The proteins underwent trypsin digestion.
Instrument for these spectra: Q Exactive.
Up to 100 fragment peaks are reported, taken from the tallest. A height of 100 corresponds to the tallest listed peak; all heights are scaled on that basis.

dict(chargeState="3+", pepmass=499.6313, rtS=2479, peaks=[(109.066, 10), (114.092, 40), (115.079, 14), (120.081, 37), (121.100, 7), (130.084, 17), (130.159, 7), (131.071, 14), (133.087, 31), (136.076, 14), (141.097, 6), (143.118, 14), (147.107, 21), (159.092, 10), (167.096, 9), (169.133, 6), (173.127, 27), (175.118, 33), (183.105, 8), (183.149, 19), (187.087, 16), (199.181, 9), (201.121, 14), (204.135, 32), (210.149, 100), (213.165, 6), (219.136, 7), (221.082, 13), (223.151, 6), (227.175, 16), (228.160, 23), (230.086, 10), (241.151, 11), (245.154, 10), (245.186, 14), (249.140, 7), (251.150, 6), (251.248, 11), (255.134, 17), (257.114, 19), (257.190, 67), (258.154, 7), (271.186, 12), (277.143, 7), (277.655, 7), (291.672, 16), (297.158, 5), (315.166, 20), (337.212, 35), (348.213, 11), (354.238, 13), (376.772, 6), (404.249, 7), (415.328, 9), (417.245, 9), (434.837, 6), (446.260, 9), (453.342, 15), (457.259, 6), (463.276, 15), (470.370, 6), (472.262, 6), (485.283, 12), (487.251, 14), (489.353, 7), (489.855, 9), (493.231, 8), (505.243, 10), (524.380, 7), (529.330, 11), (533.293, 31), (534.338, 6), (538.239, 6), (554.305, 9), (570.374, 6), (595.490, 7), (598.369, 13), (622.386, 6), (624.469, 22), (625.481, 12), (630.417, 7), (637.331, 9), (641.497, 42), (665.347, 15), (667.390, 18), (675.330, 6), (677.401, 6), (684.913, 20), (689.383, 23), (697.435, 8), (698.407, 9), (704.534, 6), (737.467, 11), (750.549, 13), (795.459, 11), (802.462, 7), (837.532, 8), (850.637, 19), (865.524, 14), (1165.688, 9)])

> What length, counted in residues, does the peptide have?
Its length is 15 residues.

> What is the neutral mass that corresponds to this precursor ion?
Take the m/z, subtract 1.00728, multiply what remains by 3, and you get 1495.872 Da.

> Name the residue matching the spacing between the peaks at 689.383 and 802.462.
A difference of 113.079 is observed; it matches leucine or isoleucine (L/I), residue mass 113.084.

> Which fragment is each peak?
y2 (204.135); y4 (446.260); y5 (533.293); y7 (689.383); y8 (802.462); y13^2 (684.913); b5 (485.283); b6 (598.369); b7^2 (348.213); b9 (865.524); y1-17 (130.084); y3-18 (315.166); a6 (570.374); a9 (837.532)

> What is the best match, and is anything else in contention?
GASIRIPLGVSLEGK
ID confidence: 0.99

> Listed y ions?
y2, y4, y5, y7, y8 and y13.

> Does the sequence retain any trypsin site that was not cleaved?
Cleavage was missed after R5, for a total of 1.

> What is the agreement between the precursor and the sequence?
The theoretical value, m/z 499.6314, yields a relative error of -0.1 ppm.

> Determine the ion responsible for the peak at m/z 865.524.
The signal at m/z 865.524 is annotated b9: the first 9 residues (GASIRIPLG), charge 1+.